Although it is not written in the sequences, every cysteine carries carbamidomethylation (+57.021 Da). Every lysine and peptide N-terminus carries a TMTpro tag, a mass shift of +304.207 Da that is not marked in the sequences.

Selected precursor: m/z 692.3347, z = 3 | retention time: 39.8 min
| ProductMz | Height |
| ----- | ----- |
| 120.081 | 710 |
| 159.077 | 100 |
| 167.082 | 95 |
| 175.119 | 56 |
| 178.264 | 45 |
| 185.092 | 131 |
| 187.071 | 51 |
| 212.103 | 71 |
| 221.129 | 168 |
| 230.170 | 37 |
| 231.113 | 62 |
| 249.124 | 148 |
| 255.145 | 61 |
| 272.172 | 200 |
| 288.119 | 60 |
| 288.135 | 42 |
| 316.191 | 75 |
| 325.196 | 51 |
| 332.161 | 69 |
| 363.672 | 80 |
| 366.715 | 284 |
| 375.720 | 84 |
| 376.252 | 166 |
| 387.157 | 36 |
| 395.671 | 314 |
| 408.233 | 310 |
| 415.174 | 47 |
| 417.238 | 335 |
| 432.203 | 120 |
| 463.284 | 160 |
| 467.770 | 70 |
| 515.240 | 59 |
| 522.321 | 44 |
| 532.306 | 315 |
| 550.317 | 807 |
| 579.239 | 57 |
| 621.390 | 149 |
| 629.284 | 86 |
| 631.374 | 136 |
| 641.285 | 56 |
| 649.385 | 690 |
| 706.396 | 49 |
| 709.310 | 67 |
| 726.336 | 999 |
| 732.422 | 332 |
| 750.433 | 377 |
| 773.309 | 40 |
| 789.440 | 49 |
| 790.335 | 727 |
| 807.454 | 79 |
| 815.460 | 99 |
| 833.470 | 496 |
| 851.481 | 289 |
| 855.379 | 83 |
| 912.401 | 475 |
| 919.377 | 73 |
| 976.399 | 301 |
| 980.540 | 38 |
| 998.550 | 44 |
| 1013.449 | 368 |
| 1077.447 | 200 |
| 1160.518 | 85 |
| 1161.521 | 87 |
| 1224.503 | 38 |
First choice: ASSVTTFTGEPNM[Oxidation]CPR, very strong
PTMs: oxidation on M13 | Calculated monoisotopic mass: 2073.9784 Da | Mass error: +1.9 ppm | Explained intensity: 83% | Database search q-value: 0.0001 | Protein: Cysteine-rich protein 2 (Crip2, Q9DCT8) | Protein positions: 113-128 | Protein's organism: Mus musculus | Observed mass: 2073.982 Da
Annotated peaks: 120.081 = imm F; 159.077 = int TG; 175.119 = y1; 187.071 = int GE; 212.103 = int PN; 221.129 = int TF-CO; 231.113 = int TF-H2O; 249.124 = int TF; 255.145 = y2-NH3; 272.172 = y2; 288.119 = int TGE; 363.672 = y6-CH4SO 2+; 376.252 = b1; 387.157 = y6-NH3 2+; 395.671 = y6 2+; 415.174 = y3-NH3; 432.203 = y3; 463.284 = b2; 515.240 = y4-CH4SO; 522.321 = a3; 532.306 = b3-H2O; 550.317 = b3; 579.239 = y4; 621.390 = a4; 629.284 = y5-CH4SO; 631.374 = b4-H2O; 649.385 = b4; 726.336 = y6-CH4SO; 732.422 = b5-H2O; 750.433 = b5; 773.309 = y6-NH3; 790.335 = y6; 833.470 = b6-H2O; 851.481 = b6; 855.379 = y7-CH4SO; 912.401 = y8-CH4SO; 919.377 = y7; 976.399 = y8; 980.540 = b7-H2O; 998.550 = b7; 1013.449 = y9-CH4SO; 1077.447 = y9; 1160.518 = y10-CH4SO; 1161.521 = y10-CH4SO isotope

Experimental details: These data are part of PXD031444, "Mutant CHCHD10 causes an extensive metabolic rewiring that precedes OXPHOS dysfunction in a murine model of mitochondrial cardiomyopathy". In terms of species, the sample is from Mus musculus. Sample conditions: material: heart. The sample was digested using trypsin. Spectra were recorded on Orbitrap Fusion Lumos using HCD fragmentation.